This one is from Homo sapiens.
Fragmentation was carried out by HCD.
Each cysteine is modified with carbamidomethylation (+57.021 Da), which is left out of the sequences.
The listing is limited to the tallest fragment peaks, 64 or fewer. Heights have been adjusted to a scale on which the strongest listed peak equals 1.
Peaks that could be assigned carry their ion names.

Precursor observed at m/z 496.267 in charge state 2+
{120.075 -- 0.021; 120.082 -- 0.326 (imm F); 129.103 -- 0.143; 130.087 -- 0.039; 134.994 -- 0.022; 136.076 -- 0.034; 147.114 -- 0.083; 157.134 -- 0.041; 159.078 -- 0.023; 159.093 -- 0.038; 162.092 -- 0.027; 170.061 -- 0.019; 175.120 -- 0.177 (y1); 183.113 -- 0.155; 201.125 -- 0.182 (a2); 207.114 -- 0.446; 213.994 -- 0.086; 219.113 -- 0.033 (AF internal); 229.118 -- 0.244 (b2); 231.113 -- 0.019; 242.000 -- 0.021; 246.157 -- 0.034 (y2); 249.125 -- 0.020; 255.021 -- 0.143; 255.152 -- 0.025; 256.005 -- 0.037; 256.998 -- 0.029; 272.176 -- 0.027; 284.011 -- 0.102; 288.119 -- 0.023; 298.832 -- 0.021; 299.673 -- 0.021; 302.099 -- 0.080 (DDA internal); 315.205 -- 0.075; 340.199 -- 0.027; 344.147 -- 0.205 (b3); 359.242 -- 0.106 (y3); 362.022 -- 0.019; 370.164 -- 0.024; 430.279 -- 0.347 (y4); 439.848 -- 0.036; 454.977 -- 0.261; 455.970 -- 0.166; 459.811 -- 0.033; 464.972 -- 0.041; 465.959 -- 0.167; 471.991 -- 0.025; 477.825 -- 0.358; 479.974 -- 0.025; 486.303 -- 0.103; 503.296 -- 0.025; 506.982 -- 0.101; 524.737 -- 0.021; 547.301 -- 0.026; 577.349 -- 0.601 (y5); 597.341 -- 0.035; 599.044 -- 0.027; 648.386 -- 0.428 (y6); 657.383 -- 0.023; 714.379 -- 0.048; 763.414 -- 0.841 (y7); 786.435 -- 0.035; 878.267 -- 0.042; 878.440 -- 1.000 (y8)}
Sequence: IDDAFALAR
ID confidence: 0.99
Modified residues: none
Theoretical neutral mass: 990.5134 Da
Matched intensity: 57%
Backbone bonds with an ion: 8 of 8
Precursor neutral mass: 990.519 Da